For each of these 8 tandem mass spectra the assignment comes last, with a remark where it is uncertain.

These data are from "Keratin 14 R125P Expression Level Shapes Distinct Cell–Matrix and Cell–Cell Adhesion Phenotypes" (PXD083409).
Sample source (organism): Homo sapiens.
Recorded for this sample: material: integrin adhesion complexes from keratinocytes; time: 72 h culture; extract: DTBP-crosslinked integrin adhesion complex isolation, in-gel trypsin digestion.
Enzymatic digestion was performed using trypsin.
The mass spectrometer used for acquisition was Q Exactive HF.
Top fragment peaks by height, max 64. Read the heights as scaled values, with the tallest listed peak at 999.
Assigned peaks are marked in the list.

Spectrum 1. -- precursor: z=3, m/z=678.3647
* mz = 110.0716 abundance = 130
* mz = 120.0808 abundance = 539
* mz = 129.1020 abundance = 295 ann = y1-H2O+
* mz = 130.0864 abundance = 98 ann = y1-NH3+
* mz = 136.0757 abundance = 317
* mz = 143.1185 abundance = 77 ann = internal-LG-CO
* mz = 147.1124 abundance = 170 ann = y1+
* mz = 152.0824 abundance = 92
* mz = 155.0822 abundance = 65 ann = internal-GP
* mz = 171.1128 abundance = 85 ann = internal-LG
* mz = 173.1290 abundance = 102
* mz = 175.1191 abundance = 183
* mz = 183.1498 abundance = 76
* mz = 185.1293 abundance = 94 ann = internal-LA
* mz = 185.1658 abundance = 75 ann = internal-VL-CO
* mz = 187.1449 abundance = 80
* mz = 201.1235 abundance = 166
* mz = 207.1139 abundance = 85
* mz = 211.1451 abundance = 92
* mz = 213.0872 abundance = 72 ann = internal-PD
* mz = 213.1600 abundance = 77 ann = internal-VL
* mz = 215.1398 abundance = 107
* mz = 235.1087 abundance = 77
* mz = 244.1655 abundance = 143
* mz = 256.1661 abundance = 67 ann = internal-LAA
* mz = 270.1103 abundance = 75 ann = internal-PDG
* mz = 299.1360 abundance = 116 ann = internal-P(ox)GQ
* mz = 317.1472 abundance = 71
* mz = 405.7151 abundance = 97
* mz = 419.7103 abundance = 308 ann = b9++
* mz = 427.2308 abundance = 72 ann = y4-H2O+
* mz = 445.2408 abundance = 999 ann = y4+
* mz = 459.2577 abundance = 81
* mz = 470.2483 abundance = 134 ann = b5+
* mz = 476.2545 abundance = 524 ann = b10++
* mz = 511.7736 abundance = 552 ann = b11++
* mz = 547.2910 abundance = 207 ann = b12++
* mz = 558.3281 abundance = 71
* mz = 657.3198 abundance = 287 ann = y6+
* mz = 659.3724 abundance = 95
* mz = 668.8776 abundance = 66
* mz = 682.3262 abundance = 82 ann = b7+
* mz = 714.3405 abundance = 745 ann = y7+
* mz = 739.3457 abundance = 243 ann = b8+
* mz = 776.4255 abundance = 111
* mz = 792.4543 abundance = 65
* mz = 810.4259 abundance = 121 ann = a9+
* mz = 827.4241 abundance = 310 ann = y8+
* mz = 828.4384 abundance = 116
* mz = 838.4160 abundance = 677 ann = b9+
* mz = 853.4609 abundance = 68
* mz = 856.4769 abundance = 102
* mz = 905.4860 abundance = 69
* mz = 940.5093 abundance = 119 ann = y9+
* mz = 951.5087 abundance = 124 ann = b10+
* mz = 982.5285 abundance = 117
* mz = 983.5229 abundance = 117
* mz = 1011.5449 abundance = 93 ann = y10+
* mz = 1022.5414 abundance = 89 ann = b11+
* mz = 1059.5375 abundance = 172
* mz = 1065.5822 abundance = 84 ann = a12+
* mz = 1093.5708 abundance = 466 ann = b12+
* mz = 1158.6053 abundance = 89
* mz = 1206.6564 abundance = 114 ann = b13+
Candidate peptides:
1) RGGAQPDGVLAALLGPDP(ox)GQK | 70%
2) other | 30%
Measured neutral mass: 2032.072 Da

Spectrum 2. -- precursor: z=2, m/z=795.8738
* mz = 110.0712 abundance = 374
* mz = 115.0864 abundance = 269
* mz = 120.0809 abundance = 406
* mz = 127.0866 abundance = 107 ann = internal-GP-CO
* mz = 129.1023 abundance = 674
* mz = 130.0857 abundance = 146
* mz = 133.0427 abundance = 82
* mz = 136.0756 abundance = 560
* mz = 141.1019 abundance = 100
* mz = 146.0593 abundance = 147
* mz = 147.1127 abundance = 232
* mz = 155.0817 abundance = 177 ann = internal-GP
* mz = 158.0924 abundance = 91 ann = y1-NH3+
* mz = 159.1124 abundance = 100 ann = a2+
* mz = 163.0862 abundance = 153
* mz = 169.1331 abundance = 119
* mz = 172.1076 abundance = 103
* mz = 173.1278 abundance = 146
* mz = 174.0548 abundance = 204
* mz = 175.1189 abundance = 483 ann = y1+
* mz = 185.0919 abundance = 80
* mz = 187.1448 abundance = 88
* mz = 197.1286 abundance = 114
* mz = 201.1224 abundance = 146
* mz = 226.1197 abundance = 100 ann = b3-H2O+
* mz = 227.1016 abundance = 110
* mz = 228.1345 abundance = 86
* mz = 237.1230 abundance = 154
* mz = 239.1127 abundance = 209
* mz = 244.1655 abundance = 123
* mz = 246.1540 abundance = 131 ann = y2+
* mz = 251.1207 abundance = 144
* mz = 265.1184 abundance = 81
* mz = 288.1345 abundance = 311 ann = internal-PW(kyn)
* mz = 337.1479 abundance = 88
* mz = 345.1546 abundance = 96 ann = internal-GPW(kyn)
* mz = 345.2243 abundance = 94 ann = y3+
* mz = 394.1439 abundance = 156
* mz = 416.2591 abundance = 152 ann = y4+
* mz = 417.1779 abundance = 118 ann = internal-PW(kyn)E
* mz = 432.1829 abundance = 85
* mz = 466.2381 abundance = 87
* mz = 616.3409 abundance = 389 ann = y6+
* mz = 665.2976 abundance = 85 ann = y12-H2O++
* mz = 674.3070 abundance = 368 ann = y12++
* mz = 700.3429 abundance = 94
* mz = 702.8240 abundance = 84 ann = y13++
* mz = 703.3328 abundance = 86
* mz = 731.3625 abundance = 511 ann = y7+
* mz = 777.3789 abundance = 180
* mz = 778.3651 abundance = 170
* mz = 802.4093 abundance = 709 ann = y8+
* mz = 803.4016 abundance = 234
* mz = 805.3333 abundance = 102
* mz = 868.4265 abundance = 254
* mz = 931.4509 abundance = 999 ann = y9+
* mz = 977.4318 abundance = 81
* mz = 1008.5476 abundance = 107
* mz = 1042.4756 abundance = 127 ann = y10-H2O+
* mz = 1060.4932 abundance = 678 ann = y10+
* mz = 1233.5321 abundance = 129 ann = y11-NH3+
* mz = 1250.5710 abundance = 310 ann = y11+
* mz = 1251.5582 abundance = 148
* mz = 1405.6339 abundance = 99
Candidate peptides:
1) VSGPW(kyn)EEADAEAVAR | 90%
Precursor error: +0.6 ppm | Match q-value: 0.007 | Measured neutral mass: 1589.733 Da

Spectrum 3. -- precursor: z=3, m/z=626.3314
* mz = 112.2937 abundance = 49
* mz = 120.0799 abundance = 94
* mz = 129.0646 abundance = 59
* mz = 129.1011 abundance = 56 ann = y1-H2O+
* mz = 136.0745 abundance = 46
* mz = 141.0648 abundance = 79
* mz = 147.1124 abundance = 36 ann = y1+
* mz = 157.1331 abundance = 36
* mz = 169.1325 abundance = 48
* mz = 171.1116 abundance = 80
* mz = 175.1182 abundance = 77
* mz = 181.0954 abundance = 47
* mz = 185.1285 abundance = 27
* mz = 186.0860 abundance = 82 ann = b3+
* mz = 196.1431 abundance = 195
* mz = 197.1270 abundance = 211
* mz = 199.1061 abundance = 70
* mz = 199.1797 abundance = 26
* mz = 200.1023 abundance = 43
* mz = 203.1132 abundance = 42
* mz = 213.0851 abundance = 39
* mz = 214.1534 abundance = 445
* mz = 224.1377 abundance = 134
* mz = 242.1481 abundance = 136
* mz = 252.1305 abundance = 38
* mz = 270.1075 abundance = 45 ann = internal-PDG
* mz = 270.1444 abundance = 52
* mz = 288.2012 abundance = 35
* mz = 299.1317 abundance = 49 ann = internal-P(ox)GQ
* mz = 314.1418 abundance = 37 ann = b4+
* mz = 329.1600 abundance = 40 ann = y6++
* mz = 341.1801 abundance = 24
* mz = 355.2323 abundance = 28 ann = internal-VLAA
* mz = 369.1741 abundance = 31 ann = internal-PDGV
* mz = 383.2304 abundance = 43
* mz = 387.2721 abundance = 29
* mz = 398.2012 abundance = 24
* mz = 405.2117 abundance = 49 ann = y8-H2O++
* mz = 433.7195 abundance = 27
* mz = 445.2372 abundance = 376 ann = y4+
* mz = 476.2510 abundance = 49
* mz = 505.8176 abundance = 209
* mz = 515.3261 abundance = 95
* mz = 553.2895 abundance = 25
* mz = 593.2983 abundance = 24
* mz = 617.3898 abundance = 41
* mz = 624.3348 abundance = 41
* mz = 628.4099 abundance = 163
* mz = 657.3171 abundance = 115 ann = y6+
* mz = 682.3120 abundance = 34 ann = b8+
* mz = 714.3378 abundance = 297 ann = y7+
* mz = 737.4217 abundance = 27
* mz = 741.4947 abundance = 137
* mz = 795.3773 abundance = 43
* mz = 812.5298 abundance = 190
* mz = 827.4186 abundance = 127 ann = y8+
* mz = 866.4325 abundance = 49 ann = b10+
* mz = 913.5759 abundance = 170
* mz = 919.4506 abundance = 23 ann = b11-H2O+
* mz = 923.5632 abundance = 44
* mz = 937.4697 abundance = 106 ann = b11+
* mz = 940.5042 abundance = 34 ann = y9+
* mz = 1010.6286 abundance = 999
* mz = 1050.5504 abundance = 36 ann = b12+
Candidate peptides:
1) GGAQPDGVLAALLGPDP(ox)GQK | 70%
2) other | 30%
Measured neutral mass: 1875.972 Da

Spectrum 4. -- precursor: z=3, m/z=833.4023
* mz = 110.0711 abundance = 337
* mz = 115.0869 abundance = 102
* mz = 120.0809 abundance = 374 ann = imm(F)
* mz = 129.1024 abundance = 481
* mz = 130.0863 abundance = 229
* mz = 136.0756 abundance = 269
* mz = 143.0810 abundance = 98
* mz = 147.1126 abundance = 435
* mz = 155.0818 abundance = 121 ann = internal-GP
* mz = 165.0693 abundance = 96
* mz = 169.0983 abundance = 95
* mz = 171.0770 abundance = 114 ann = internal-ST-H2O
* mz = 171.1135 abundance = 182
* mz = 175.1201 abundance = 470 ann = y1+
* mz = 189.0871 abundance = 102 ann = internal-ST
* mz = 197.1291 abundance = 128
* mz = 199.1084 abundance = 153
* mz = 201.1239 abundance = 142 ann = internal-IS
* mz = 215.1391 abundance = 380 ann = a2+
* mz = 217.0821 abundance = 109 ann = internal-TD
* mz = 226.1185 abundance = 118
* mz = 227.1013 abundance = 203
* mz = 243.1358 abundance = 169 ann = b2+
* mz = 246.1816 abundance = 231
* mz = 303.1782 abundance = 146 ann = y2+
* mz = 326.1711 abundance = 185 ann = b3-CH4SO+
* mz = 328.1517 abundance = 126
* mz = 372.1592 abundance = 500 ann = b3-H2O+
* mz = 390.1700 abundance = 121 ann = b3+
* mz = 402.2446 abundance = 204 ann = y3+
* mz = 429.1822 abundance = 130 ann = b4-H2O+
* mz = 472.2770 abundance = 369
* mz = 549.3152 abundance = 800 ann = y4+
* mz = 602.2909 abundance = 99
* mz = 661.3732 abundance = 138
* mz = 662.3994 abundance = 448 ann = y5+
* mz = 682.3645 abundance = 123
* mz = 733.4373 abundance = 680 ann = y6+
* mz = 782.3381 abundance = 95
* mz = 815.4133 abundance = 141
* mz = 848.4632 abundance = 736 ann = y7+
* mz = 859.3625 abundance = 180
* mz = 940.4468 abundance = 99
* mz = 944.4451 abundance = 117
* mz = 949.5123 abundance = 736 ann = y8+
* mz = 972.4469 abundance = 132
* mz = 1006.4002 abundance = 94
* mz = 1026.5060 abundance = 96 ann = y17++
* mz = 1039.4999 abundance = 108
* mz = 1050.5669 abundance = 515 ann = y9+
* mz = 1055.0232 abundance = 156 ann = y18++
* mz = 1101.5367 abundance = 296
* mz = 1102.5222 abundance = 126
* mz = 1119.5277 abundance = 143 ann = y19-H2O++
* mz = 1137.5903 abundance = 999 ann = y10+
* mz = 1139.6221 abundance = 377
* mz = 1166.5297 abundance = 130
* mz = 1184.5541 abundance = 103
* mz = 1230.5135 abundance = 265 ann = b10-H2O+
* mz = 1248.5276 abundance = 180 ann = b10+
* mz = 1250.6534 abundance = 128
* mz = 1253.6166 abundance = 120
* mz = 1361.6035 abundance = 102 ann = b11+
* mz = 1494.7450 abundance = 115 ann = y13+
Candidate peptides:
1) ELM(ox)GPW(diox)NKDEISTTDAIFVQR | 85%
2) other | 15%
Precursor error: +2.2 ppm | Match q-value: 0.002 | Measured neutral mass: 2497.185 Da

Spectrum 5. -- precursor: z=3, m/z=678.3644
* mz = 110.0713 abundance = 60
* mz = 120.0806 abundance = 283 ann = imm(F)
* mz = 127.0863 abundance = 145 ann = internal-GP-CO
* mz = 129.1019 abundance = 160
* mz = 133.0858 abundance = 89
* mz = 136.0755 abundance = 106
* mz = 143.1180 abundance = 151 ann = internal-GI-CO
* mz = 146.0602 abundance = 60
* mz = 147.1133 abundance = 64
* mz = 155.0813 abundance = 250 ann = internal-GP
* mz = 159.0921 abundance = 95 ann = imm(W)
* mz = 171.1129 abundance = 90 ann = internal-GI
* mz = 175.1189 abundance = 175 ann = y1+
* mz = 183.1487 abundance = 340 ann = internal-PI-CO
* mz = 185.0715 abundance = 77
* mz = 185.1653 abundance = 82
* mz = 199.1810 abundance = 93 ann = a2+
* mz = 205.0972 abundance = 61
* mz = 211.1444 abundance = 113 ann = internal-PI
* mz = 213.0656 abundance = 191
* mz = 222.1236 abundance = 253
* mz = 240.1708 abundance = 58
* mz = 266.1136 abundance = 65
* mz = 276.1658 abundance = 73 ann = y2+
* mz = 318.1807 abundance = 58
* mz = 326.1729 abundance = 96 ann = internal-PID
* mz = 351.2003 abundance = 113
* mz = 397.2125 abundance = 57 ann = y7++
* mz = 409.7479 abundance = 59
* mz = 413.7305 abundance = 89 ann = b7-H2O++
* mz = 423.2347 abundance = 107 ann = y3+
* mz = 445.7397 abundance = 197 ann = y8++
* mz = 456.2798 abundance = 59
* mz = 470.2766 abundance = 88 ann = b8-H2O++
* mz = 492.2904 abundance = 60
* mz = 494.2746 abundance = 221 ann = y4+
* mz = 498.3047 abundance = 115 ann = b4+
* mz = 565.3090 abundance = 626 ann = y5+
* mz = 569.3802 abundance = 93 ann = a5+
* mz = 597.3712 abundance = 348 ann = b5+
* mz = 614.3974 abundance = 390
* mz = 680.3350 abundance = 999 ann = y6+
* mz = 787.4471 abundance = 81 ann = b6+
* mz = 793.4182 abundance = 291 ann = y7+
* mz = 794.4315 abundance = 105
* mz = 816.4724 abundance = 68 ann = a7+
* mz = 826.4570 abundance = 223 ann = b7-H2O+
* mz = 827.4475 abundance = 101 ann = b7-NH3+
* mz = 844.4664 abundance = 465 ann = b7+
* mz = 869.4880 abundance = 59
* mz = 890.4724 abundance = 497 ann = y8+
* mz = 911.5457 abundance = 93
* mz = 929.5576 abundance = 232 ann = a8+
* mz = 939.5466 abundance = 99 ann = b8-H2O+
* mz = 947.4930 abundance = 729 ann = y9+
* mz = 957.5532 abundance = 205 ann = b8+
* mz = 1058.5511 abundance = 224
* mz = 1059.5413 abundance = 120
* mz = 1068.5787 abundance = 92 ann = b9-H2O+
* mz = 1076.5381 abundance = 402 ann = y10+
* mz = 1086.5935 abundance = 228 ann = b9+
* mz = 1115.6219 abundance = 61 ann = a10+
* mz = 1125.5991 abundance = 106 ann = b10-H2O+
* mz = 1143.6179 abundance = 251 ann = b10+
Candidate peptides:
1) LIRDVW(kyn)GIEGPIDAAFTR | 90%
Precursor error: -1.4 ppm | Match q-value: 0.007 | Measured neutral mass: 2032.071 Da

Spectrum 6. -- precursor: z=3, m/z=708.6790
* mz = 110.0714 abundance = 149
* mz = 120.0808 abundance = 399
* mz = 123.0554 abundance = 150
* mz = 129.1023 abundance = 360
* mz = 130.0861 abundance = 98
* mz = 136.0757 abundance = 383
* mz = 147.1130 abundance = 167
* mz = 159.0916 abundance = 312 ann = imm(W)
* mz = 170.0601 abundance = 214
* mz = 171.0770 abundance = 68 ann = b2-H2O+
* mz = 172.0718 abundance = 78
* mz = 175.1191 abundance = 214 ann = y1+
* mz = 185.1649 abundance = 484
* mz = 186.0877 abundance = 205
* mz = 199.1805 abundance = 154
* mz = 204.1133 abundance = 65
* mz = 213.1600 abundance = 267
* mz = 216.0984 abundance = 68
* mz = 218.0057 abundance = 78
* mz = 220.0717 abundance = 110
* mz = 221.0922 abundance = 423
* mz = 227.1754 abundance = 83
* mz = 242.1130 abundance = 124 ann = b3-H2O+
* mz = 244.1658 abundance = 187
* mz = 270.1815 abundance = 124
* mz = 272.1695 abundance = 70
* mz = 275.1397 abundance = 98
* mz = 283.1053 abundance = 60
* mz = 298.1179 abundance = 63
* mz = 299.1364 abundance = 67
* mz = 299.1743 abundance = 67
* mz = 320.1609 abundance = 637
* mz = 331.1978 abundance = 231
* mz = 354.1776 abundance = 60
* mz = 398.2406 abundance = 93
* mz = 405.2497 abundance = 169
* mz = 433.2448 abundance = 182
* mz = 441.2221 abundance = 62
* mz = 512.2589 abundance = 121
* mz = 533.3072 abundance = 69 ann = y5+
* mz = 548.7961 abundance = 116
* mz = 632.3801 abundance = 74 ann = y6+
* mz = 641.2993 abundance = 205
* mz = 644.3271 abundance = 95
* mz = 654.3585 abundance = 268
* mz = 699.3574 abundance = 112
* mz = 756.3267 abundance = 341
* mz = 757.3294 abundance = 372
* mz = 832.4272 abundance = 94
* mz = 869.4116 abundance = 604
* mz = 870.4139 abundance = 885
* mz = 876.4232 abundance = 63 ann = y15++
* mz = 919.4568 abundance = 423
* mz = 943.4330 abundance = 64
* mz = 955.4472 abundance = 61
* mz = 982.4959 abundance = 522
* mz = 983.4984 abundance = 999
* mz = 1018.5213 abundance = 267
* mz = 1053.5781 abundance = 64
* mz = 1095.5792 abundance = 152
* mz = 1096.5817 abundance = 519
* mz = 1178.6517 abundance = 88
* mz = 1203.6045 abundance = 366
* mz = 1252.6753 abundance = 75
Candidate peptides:
1) TSALSDETKNNW(ox)EVSALSR | 35%
2) other | 65%
Measured neutral mass: 2123.015 Da

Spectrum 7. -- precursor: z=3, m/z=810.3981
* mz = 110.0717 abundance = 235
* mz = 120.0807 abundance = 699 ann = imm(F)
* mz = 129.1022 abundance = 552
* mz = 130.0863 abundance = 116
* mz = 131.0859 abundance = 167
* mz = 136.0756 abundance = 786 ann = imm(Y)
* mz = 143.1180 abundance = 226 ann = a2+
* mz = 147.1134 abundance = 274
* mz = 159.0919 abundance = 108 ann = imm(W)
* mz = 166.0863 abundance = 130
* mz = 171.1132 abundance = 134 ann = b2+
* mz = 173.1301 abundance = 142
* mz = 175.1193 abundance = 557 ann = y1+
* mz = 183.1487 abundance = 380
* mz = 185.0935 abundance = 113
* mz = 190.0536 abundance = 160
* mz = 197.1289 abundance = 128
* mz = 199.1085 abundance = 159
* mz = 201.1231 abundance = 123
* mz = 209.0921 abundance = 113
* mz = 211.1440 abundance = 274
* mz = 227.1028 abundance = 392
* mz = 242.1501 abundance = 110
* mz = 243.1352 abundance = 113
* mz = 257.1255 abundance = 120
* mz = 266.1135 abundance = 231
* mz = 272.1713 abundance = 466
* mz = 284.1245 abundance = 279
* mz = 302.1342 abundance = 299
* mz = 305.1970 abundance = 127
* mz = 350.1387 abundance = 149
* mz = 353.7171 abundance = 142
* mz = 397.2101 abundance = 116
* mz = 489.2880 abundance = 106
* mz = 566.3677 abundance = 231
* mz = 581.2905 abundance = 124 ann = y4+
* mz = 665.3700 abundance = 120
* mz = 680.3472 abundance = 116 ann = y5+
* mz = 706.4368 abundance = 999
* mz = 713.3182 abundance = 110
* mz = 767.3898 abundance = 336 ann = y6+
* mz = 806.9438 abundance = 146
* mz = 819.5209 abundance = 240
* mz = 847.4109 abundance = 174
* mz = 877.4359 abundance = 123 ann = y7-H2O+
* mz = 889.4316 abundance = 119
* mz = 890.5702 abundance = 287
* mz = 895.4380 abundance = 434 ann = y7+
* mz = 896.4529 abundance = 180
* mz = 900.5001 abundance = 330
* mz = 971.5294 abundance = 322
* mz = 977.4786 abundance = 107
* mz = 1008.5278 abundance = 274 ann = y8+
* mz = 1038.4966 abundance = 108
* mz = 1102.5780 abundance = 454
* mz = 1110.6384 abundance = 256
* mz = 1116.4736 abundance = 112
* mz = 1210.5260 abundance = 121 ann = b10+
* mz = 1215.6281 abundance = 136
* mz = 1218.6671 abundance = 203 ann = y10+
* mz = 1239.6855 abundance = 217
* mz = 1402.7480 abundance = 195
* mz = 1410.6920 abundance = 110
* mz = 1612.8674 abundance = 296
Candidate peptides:
1) VAGM(ox)WDKYNEPLLQSVC(cam)VFR isolated at M+1 | 70%
2) VAGMW(ox)DKYNEPLLQSVC(cam)VFR isolated at M+1 | 20%
These differ only in where the modification sits.
Measured neutral mass: 2428.172 Da (M+1 peak)

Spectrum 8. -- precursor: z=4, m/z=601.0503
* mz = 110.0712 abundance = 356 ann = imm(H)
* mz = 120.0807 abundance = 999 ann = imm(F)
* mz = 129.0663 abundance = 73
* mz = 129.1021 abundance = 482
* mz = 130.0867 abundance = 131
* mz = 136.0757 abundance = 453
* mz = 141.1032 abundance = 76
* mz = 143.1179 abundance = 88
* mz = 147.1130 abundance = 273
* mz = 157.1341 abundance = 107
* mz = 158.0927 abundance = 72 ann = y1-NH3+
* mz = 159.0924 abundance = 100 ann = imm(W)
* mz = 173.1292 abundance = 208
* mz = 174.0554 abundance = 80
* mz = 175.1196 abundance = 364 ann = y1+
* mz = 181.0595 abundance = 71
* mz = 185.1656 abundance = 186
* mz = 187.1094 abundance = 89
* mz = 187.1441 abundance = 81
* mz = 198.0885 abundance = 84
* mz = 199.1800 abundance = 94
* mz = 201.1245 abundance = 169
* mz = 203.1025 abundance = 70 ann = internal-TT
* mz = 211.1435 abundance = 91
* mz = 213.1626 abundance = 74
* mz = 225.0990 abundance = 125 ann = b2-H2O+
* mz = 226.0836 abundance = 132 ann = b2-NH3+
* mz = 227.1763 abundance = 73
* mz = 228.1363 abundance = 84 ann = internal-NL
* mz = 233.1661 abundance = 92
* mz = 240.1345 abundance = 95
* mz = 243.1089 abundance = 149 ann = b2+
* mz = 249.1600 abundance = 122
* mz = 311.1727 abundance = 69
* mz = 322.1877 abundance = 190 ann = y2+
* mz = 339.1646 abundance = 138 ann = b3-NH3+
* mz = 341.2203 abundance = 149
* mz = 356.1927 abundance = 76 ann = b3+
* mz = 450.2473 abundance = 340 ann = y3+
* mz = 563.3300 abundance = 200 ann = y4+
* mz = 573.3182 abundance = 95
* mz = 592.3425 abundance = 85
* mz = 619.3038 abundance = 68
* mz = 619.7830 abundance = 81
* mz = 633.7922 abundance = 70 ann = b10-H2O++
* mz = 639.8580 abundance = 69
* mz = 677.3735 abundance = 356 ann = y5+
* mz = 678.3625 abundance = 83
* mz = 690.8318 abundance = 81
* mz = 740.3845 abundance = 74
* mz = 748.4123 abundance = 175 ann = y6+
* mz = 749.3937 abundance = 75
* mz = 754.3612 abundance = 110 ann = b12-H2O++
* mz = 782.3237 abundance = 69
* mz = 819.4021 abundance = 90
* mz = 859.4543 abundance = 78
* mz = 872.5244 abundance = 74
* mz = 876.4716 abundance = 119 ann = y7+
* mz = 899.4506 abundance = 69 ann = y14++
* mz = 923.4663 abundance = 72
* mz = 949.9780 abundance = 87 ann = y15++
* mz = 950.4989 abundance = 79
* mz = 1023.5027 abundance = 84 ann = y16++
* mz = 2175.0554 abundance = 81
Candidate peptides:
1) QNLFTTW(diox)SHHLQQANIQFR | 80%
2) other | 20%
Measured neutral mass: 2400.172 Da